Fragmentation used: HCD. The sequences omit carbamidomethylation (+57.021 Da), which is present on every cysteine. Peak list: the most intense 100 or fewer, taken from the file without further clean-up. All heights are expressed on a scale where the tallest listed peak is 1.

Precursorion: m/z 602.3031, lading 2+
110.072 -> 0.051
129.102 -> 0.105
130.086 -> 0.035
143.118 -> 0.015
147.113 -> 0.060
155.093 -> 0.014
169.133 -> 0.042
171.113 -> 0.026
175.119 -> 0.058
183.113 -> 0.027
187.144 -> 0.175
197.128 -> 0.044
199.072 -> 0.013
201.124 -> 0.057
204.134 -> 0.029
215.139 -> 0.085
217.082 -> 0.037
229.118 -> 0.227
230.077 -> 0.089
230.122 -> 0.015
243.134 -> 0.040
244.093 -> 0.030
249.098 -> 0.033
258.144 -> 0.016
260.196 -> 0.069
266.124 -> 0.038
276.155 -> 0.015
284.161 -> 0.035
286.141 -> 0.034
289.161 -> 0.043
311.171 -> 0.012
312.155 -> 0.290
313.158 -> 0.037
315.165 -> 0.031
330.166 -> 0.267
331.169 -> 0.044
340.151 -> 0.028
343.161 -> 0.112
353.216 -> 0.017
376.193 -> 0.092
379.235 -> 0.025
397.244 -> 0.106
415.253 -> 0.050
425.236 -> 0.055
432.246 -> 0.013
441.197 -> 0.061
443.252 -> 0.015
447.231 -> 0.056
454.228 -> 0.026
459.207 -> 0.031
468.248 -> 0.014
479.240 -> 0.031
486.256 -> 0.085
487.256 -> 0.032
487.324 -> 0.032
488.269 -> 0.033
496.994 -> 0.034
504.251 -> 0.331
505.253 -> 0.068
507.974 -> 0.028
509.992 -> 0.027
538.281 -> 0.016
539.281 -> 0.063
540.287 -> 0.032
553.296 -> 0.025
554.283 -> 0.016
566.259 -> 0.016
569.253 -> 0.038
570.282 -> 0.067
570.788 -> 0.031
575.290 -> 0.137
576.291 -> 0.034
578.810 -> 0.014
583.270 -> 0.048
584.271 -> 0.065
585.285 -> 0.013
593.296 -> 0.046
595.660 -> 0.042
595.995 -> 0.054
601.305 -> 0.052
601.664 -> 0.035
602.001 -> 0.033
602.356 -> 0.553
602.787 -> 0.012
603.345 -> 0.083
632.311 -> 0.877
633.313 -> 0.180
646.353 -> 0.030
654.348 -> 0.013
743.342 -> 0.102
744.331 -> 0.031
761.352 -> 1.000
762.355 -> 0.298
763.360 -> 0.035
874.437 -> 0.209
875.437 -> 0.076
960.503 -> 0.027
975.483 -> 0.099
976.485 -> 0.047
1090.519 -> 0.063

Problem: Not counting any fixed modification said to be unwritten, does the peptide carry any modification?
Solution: None to report.

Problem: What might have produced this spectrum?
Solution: LDTIEGAGASGGR (prob. 99%)

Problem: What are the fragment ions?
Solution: 175.119 y1+, 187.144 internal TI-CO, 197.128 internal TI-H2O, 199.072 internal DT-H2O, 201.124 a2+, 215.139 internal TI, 217.082 internal DT, 229.118 b2+, 230.122 b2+ iso1, 243.134 internal IE, 289.161 y3+, 312.155 b3-H2O+, 313.158 b3-H2O+ iso1, 330.166 b3+, 331.169 b3+ iso1, 376.193 y4+, 415.253 a4+, 425.236 b4-H2O+, 443.252 b4+, 447.231 y5+, 459.207 internal DTIE, 479.240 y11-H2O++, 504.251 y6+, 505.253 y6+ iso1, 554.283 b5-H2O+, 575.290 y7+, 576.291 y7+ iso1, 593.296 prec-H2O++, 632.311 y8+, 633.313 y8+ iso1, 743.342 y9-H2O+, 744.331 y9-NH3+, 761.352 y9+, 762.355 y9+ iso1, 763.360 y9+ iso2, 874.437 y10+, 875.437 y10+ iso1, 975.483 y11+, 976.485 y11+ iso1, 1090.519 y12+

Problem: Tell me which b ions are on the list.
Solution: b2, b3 and b4.